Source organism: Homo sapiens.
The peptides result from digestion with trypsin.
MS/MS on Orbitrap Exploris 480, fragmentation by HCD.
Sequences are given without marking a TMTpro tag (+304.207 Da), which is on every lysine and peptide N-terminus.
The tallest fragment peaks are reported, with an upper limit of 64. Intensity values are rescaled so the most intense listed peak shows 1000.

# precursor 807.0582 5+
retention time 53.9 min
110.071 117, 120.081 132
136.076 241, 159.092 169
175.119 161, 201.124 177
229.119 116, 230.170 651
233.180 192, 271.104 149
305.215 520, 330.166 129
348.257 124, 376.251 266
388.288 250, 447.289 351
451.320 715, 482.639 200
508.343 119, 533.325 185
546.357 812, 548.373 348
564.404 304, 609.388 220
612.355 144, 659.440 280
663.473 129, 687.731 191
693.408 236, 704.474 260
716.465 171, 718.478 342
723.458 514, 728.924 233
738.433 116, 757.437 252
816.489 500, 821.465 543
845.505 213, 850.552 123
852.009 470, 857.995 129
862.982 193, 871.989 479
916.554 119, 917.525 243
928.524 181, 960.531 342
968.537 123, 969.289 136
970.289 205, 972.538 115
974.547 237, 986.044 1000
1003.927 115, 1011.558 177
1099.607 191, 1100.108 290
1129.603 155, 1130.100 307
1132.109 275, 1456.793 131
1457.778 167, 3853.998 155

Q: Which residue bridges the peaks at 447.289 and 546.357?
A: The two peaks differ by 99.068; this matches valine (V), residue mass 99.068.

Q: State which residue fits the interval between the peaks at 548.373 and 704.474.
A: The separation is 156.101, consistent with arginine (R) at residue mass 156.101.

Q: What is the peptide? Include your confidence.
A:
1. AAVLGEN[Deamidated]GRVLAGQTLDINMAGEPKPDRPK - 0.99

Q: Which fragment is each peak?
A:
201.124  LD-CO internal
229.119  LD internal
305.215  cleaved tag
330.166  TLD internal
348.257  a1+
376.251  b1+
447.289  b2+
451.320  y1+
482.639  y7+++
546.357  b3+
548.373  y2+
659.440  b4+
687.731  y13+++
693.408  b11++
704.474  y3+
716.465  b5+
723.458  y7++
728.924  b12++
757.437  b13++
816.489  y9++
821.465  b14++
845.505  b6+
852.009  y10++
862.982  b15-H2O++
871.989  b15++
916.554  y5+
917.525  y11++
928.524  b16++
960.531  b7+
974.547  y12++
986.044  b17++
1099.607  b19++
1100.108  b19++ M+1

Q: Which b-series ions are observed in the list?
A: b1, b2, b3, b4, b5, b6, b7, b11, b12, b13, b14, b15, b16, b17 and b19.

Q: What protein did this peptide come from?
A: RNA-binding protein Raly (RALY, Q9UKM9), residues 70 to 99.

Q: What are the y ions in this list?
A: y1, y2, y3, y5, y7, y9, y10, y11, y12 and y13.

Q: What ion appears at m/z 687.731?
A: m/z 687.731: y13+++, the last 13 residues (INMAGEPKPDRPK), charge 3+.